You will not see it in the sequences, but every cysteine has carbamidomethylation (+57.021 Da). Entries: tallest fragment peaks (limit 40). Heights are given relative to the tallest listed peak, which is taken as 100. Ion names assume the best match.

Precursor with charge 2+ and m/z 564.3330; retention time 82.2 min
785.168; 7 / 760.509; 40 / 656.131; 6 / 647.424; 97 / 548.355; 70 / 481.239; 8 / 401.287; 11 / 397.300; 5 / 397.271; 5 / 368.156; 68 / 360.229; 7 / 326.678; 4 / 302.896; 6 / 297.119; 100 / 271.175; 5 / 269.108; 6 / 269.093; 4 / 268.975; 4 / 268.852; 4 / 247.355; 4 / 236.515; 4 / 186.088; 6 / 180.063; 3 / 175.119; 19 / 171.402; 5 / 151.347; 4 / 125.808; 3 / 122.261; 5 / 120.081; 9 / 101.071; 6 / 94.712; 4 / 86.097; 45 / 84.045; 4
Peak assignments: y1 175.119, y3 401.287, y4 548.355, y5 647.424, y6 760.509, b3 297.119, b4 368.156, b5 481.239, y2-NH3 271.175, a1 84.045, internal GQ 186.088, internal LVF 360.229, L/I immonium 86.097, Q immonium 101.071, F immonium 120.081
Best match: [Gln->pyro-Glu]-QGQALVFLLR
Chance of being right: 99%
Alternative assignments: n/a
Modifications: cyclisation to pyroglutamate on the N-terminus
Elemental formula: C53H86N14O13
Mass error: +1.4 ppm
Bond coverage: 6 of 9
Protein: Poly(A) polymerase (pcnB, A0A0B7GWZ2)

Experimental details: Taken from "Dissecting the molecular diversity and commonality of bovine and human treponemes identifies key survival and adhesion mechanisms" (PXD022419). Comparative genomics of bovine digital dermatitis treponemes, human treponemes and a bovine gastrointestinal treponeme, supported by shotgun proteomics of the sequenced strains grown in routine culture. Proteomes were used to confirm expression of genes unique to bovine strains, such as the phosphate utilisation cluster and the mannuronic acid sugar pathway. Sample details: organism: Treponema phagedenis; material: cell pellet. The digest was prepared with trypsin. For these measurements the instrument was Q Exactive.